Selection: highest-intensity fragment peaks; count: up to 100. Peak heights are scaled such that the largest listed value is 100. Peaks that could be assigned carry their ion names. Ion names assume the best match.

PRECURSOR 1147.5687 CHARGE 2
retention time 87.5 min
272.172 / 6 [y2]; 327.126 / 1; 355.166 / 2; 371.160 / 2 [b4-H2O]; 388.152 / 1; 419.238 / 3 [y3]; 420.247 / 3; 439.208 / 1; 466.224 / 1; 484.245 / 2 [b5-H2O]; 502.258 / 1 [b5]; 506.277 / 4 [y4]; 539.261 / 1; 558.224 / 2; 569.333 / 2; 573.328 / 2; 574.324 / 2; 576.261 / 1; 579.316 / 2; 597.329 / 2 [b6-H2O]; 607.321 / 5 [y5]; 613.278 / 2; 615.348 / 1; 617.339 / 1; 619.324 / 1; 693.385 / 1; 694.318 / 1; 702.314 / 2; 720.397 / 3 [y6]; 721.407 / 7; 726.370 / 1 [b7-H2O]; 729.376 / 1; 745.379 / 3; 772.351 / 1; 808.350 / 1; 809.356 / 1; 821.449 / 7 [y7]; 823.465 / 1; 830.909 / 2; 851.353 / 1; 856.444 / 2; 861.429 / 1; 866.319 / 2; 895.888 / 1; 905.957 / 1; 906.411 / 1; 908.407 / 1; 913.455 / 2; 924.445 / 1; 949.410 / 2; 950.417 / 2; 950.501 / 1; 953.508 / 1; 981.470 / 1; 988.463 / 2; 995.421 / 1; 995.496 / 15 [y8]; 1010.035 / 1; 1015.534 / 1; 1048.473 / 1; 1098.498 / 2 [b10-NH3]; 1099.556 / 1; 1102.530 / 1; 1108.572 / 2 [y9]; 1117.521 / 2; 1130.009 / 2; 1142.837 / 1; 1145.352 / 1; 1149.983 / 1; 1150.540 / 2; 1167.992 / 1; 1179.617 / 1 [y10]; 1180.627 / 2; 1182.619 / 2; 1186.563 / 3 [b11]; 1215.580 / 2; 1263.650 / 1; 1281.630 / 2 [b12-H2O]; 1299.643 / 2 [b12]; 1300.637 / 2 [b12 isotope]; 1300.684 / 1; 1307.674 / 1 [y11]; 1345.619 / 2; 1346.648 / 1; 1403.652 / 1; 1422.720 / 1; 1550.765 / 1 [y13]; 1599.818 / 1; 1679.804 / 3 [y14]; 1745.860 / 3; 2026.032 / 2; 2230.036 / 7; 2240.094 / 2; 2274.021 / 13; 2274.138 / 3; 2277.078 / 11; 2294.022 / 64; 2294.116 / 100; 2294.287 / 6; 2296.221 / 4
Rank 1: EATSILEENQALC[+71.0371]TITSFPR (0.99)
Modified residues: propionamide on C13
Elemental formula: C98H160N26O35S
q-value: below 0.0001
From protein: Glutamate--cysteine ligase catalytic subunit (GCLC, P48506)
Location: 130-149
Protein's organism: Homo sapiens
Neutral mass: 2293.123 Da

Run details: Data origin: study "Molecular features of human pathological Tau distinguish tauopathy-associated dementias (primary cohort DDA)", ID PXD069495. The sample was sourced from Homo sapiens. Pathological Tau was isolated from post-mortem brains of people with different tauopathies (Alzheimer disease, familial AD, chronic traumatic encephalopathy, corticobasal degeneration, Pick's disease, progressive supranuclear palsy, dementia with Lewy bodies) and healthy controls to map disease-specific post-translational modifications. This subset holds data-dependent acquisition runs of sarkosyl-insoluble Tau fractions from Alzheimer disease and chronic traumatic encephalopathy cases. The sample: material: cerebral cortex; clinical group: chronic traumatic encephalopathy; extract: sarkosyl-insoluble fraction. The protease here was trypsin. Run on timsTOF Pro.